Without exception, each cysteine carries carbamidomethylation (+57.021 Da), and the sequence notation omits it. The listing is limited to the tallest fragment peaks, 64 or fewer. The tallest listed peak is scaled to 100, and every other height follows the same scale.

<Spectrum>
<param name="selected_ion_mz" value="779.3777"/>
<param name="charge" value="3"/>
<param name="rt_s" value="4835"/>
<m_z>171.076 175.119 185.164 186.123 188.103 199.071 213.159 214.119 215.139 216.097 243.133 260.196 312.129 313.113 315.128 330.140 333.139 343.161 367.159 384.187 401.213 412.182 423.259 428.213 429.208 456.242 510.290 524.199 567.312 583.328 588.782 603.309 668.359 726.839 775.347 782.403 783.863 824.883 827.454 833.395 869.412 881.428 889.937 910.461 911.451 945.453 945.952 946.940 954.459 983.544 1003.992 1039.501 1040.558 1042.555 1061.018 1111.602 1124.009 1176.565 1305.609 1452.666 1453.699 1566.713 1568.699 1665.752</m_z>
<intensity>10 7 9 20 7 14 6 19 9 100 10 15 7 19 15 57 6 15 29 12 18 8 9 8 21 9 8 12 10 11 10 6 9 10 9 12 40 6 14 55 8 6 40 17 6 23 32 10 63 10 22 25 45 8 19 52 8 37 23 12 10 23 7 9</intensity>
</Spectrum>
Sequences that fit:
1. TNNVEIVNFEHEQNTGSYLK - 99%
Mods: none
Molecular formula: C101H154N28O36
Theoretical neutral mass: 2335.1081 Da
Intensity explained: 74%
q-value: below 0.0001
Organism: Bacillus atrophaeus
Neutral mass: 2335.111 Da
Annotated peaks:
216.10 b2
954.46 y16++
330.14 b3
833.40 y14++
783.86 y13++
889.94 y15++
1176.57 y10
945.95 y16-NH3++
1039.50 y9
1566.71 y13
1305.61 y11
945.45 y16-H2O++
1003.99 y17++
429.21 b4
186.12 internal NV-CO
1061.02 y18++
214.12 internal NV
313.11 b3-NH3
401.21 a4
910.46 y8
343.16 internal NVE
260.20 y2
199.07 b2-NH3
1452.67 y12
782.40 y7
567.31 y5
588.78 y10++
726.84 y12++
243.13 internal EI
775.35 y13-NH3++
668.36 y6
185.16 internal IV-CO
215.14 internal EI-CO
423.26 y3
456.24 internal NVEI
412.18 b4-NH3
510.29 y4
188.10 a2
312.13 b3-H2O
213.16 internal IV
881.43 y15-NH3++
824.88 y14-NH3++

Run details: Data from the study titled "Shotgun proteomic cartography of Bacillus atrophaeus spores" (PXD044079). Organism: Bacillus atrophaeus ATCC 9372. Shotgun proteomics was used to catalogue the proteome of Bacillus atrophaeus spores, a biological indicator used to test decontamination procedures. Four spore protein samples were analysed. Sample conditions: strain: ATCC 9372; material: spores; extract: SDS-PAGE single band, trypsin digest. Enzymatic digestion was performed using trypsin. The measurements were made on Q Exactive HF.